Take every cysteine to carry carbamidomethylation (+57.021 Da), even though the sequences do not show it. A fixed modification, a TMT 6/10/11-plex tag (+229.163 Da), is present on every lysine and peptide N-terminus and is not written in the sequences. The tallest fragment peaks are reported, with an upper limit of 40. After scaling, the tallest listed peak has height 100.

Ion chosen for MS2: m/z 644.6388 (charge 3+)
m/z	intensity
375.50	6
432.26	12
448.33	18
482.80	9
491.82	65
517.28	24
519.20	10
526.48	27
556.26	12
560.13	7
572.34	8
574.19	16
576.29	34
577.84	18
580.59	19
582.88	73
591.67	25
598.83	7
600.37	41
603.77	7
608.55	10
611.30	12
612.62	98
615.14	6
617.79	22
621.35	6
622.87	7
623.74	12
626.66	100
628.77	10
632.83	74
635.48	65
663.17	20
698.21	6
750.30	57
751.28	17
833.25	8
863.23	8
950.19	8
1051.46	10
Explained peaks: 432.26 y4+ | 519.20 y5+ +S | 576.29 y6+ +G | 663.17 y7+ +S | 750.30 y8+ +S | 863.23 y9+ +I | 448.33 b5++ | 491.82 b6++ +S | 591.67 b8++ +SI | 635.48 b9++ +S | 1051.46 b7-H2O+ | 582.88 b8-H2O++ | 698.21 b11-H2O++ | 751.28 y8+ M+1
What it could be:
  EQM(+15.99)M(+15.99)NSSISSGSGSLR (confidence 90%)
Elemental formula: C72[13C]4H131N22[15N]O31S2; Theoretical neutral mass: 1930.8927 Da; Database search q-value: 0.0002; Protein match: Disks large homolog 1 (DLG1, Q12959); Location: 562-577; Precursor neutral mass: 1930.895 Da; Order not shown by the fragments: E1-N5, G13-R16

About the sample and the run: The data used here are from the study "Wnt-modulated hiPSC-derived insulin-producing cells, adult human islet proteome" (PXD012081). Source organism: Homo sapiens. The study tests whether modulating Wnt signalling (WNT3A, WNT4, WNT5A, WNT5B, WNT5A plus WNT5B, or the tankyrase inhibitor G007-LK) helps hiPSC-derived stage 7 insulin-producing cells mature toward adult human islets. Cells from three hiPSC lines at stages S6, S7 day 7, S7 day 14 and Wnt-modulated S7 cells, together with pooled adult human islets, were compared by TMT 11-plex global proteomics. Each LC-MS run is one basic-pH fraction of a multiplexed pool, so each run holds all conditions. Conditions of this sample: run type: fraction series; material: hiPSC-derived pancreatic endocrine cells and adult pancreatic islets (mixed in TMT pool); extract: basic pH reversed-phase peptide fraction. Digestion of the proteins employed trypsin. Acquisition: CID on Orbitrap Fusion. Low-resolution MS/MS; allow 0.5 m/z on fragment masses.